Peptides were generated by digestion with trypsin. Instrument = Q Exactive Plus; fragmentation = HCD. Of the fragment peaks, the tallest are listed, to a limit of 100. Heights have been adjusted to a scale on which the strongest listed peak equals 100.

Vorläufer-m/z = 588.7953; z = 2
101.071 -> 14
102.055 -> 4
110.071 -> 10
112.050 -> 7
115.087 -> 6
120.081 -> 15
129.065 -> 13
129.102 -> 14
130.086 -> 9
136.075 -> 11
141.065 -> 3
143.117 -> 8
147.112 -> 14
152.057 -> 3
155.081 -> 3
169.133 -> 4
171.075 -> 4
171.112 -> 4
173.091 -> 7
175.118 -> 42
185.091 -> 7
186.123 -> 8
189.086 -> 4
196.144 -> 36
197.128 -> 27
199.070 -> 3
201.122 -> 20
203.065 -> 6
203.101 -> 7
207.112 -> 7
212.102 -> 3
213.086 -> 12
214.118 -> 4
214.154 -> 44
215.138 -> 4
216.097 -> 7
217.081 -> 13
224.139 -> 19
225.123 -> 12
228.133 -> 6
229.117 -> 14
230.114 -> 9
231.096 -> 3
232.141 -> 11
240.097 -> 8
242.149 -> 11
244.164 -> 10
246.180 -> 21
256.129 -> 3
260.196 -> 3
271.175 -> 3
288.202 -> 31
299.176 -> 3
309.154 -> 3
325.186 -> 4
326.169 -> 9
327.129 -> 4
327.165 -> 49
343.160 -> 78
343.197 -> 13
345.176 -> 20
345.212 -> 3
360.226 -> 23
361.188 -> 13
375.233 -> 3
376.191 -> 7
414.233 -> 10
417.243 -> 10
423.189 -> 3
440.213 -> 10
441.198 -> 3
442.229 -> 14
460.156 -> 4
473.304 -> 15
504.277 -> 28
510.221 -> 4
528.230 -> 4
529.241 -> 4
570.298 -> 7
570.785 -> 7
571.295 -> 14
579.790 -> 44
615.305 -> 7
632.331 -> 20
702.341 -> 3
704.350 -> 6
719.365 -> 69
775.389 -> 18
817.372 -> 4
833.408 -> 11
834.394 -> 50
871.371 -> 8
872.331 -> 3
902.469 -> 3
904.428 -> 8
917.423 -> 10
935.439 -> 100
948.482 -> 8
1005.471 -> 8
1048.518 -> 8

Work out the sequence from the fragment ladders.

With m/z 588.7953 and charge 2+, the precursor has a neutral mass of 1175.576 Da.

Starting from water plus a proton (19.018), the y series reads from the C-terminus:
y1 175.118: +156.100 = R
y2 288.202: +113.084 = L/I
y3 417.243: +129.041 = E
y4 504.277: +87.034 = S
y5 632.331: +128.054 = Q
y6 719.365: +87.034 = S
y7 834.394: +115.029 = D
y8 935.439: +101.045 = T
y9 1048.518: +113.079 = L/I
Going from the last y ion to the whole peptide (MH+): 128.07 = Q

b series, N-terminal residue first, counted from a proton (1.007):
b2 242.149: +241.142 = maybe L/I + Q; order not shown
b3 343.197: +101.048 = T

The matched sequence, QLTDSQSEIR, has a theoretical mass of 1175.578 Da. The steps do not tell L from I, so the letters chosen there are not shown by the ladders.

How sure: very strong
Matched peaks: 175.12 y1, 288.20 y2, 417.24 y3, 504.28 y4, 632.33 y5, 719.37 y6, 834.39 y7, 935.44 y8, 1048.52 y9, 242.15 b2, 343.20 b3, 271.18 y2-NH3, 615.31 y5-NH3, 702.34 y6-NH3, 817.37 y7-NH3, 917.42 y8-H2O, 224.14 b2-H2O, 225.12 b2-NH3, 325.19 b3-H2O, 326.17 b3-NH3, 440.21 b4-H2O, 441.20 b4-NH3, 528.23 b5-NH3, 871.37 b8-H2O, 101.07 a1, 214.15 a2, 579.79 parent-H2O^2+, 189.09 int TD-CO, 197.13 int LT-H2O, 199.07 int TD-H2O, 203.07 int DS, 215.14 int LT, 216.10 int SQ, 217.08 int TD, 102.06 imm. E